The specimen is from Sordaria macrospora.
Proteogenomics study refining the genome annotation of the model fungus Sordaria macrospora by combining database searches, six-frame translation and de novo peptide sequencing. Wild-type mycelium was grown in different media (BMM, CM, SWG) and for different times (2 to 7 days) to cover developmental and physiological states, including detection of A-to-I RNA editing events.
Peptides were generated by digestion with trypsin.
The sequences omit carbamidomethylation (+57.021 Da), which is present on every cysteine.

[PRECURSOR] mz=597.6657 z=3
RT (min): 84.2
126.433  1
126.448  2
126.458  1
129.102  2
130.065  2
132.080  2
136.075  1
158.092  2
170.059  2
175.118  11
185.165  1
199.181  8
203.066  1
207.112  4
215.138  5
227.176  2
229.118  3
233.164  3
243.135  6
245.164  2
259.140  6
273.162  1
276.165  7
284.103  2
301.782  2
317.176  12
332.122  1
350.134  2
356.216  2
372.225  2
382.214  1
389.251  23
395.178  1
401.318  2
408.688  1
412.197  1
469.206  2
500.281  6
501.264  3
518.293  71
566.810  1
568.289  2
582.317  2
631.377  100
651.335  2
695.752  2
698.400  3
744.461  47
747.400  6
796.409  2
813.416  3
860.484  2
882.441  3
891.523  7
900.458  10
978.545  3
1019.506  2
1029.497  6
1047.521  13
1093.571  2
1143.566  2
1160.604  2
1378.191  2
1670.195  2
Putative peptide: WNKGVLDSFLIEITR
Certainty: almost certain, 99%
Modified residues: none; Elemental formula: C83H131N21O23; Monoisotopic mass: 1789.9727 Da; Precursor error: +1.5 ppm; Share of listed intensity explained: 85%; Cleavages seen: 9 of 14; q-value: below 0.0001; Protein's organism: Sordaria macrospora
Fragment annotation: 175.118 y1 +R | 276.165 y2 +T | 389.251 y3 +I | 518.293 y4 +E | 631.377 y5 +I | 744.461 y6 +L | 891.523 y7 +F | 978.545 y8 +S | 1093.571 y9 +D | 698.400 b6 | 813.416 b7 +D | 900.458 b8 +S | 1047.521 b9 +F | 1160.604 b10 +L | 158.092 y1-NH3 | 259.140 y2-NH3 | 372.225 y3-NH3 | 500.281 y4-H2O | 501.264 y4-NH3 | 284.103 b2-NH3 | 412.197 b3-NH3 | 568.289 b5-NH3 | 796.409 b7-NH3 | 882.441 b8-H2O | 1029.497 b9-H2O | 1143.566 b10-NH3 | 199.181 int(LI-CO) | 203.066 int(DS) | 215.138 int(IT) | 227.176 int(LI) | 229.118 int(LD) | 243.135 int(IE) | 332.122 int(DSF-H2O) | 350.134 int(DSF) | 356.216 int(LIE)